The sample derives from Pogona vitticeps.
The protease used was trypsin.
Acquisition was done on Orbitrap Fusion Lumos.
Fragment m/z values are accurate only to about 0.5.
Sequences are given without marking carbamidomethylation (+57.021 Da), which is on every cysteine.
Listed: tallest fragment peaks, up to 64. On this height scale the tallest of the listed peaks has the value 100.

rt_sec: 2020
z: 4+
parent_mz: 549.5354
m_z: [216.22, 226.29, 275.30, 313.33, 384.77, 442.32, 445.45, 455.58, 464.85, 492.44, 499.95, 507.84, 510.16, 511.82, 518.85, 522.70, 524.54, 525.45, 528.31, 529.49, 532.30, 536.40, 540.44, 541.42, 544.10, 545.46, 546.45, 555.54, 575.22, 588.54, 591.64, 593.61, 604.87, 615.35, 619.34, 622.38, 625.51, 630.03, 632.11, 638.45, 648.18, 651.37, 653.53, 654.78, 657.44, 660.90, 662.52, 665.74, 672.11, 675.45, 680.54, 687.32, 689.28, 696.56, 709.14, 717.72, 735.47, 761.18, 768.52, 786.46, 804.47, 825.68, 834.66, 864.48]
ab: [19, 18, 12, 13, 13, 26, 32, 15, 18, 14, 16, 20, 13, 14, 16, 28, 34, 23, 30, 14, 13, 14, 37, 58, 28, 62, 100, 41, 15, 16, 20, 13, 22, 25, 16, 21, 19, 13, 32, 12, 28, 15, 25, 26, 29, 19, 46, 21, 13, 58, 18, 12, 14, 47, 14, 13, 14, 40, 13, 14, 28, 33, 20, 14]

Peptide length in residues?
Number of residues: 20.

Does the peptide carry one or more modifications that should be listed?
No, none.

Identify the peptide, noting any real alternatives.
SKSPKPPKPAEDEEETGLQK, 99%

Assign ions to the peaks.
216.22	b2
275.30	y2
313.33	b6++
445.45	y4
510.16	b10++
524.54	y14+++
528.31	b5 or y5-H2O
545.46	parent-H2O++++
546.45	y5
625.51	b6
632.11	b12++
657.44	y6-H2O
675.45	y6
696.56	b13++
761.18	b14++
804.47	y7
825.68	b15++
834.66	y15++

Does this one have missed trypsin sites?
1 (after K2).

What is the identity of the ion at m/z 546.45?
The signal at m/z 546.45 is annotated y5: the last 5 residues (TGLQK), charge 1+.